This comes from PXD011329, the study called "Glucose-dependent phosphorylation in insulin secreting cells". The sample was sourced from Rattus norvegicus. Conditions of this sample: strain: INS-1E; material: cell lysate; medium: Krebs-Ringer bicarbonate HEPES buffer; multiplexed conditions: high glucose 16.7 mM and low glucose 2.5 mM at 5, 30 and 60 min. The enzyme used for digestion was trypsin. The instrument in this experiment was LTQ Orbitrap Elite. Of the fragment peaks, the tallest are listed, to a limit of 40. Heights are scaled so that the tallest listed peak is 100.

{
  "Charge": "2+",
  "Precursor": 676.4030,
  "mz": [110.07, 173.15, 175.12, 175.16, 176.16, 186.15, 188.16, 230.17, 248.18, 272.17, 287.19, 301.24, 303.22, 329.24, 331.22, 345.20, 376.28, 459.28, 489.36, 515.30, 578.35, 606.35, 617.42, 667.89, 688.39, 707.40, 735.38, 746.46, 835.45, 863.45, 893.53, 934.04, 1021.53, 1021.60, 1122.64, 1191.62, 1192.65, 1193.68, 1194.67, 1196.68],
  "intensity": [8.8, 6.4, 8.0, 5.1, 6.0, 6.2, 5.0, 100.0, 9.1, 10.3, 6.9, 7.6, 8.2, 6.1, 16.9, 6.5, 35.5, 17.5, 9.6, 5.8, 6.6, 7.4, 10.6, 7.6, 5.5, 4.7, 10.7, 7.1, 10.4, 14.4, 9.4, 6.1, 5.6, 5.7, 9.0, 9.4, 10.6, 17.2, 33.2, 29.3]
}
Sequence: [+229.1629]-TQFEQLK[+229.1629]
Assignment confidence: high, 99%
Mods: a TMT 6/10/11-plex tag on the N-terminus and a TMT 6/10/11-plex tag on K7
Theoretical neutral mass: 1350.7913 Da
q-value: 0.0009
Marked peaks:
230.17 intact tag
376.28 y1
459.28 b2
331.22 b1
863.45 b5
735.38 b4
617.42 y3
835.45 a5
489.36 y2
893.53 y5
303.22 a1
667.89 precursor-NH3^2
606.35 b3
746.46 y4
578.35 a3